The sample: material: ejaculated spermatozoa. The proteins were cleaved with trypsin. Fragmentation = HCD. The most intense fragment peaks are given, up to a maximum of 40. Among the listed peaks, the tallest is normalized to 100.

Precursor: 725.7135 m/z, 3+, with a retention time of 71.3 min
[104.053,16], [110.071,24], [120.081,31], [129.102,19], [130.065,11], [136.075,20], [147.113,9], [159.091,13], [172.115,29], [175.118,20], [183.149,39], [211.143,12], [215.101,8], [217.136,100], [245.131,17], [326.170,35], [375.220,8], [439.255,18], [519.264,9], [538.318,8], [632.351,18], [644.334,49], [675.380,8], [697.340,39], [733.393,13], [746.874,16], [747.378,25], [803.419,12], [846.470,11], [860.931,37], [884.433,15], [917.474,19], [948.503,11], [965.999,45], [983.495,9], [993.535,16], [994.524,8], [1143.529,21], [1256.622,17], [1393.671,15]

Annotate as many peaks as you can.
217.136 a2 | 644.334 y16³⁺ | 965.999 y16²⁺ | 697.340 y11²⁺ | 183.149 int(IP-CO) | 860.931 y14²⁺ | 326.170 int(PLD) | 747.378 y6 | 110.071 imm. H | 1143.529 y9 | 175.118 y1 | 917.474 y15²⁺ | 439.255 int(IPLD) | 632.351 y5 | 1256.622 y10 | 245.131 b2 | 104.053 imm. M | 746.874 y12²⁺ | 1393.671 y11 | 884.433 y7 | 159.091 imm. W | 211.143 int(IP) | 803.419 y13²⁺ | 983.495 y8 | 519.264 y4 | 538.318 int(PLDLV) | 675.380 int(PLDLVH)

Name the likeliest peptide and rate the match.
MIPLDLVHLC[+57.0215]VHDLSAWR, 99%